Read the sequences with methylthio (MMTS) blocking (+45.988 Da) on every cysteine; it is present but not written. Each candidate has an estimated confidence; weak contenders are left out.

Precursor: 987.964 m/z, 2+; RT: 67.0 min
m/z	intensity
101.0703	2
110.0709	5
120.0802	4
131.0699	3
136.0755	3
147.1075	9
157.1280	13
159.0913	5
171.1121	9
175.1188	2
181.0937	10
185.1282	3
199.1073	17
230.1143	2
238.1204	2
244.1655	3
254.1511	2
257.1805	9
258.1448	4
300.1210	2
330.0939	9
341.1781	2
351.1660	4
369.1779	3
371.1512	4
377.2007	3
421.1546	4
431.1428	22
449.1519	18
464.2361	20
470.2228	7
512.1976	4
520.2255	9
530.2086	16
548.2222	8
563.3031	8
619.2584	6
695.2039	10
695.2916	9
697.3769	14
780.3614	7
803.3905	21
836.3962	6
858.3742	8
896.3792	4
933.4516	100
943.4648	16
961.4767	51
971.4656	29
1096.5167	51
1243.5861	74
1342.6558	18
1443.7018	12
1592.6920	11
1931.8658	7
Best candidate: AIPTCTVFYPSDAVSTEK (confident, 99%)
Mods: only the fixed ones; Formula: C87H135N19O29S2; Monoisotopic mass: 1973.9115 Da; Explained intensity: 55%; Observed mass: 1973.913 Da; Residues whose order the peaks leave open: A1-I2, P3-T4, S11-A13, T16-K18
Identified fragments:
immonium F	120.0802
immonium Y	136.0755
internal AV	171.1121
b2	185.1282
internal PT	199.1073
y2-H2O	258.1448
internal PSD	300.1210
y3	377.2007
internal PTCT	449.1519
y4	464.2361
internal PSDAV	470.2228
internal PTCTV	548.2222
y5	563.3031
internal PTCTVF	695.2916
y8	836.3962
y9	933.4516
y10	1096.5167
y11	1243.5861
y12	1342.6558
y13	1443.7018
y14	1592.6920

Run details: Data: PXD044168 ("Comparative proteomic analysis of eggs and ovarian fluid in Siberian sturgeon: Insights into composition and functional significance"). Material from Acipenser baerii was analysed. Protease: trypsin. Tandem mass spectra were obtained on Orbitrap Exploris 480.